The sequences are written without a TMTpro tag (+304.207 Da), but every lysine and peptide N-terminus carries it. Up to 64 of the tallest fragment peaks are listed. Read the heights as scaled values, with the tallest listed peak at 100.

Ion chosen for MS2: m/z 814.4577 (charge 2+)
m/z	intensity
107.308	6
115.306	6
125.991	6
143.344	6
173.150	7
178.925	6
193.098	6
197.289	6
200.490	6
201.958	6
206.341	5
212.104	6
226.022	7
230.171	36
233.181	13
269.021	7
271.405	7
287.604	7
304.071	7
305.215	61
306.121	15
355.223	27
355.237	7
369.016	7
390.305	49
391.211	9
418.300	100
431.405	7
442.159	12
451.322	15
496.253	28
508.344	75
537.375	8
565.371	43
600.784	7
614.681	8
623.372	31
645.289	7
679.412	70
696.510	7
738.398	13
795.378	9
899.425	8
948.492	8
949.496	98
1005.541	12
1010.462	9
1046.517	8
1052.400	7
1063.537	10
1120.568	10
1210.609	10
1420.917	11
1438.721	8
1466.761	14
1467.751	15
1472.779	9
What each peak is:
y1 451.322
y2 508.344
y3 623.372
y4 738.398
y6 949.496
y7 1063.537
y8 1210.609
b1 418.300
b2 565.371
b3 679.412
b6 1005.541
b7 1120.568
y7-NH3 1046.517
a1 390.305
a2 537.375
int NP 212.104
int PNDD 442.159
whole tag 305.215
Putative IDs:
#1 LFNPNDDGK, 99%
Molecular formula: C60[13C]14H116N14[15N]4O22
Theoretical neutral mass: 1626.8863 Da
Backbone bonds with an ion: 7 of 8
Source protein: N-alpha-acetyltransferase 15, NatA auxiliary subunit (Naa15, Q80UM3)
Position in protein: 358-366
Organism: Mus musculus
Neutral mass: 1626.901 Da
Stretches of unproven order: P4-N5

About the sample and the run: Taxon: Mus musculus. Experimental condition: run type: fraction series; material: white adipose tissue; fraction: basic pH reverse phase fraction 34. Digestion of the proteins employed trypsin. Mass spectrometer: Q Exactive HF. Fragmentation method: HCD.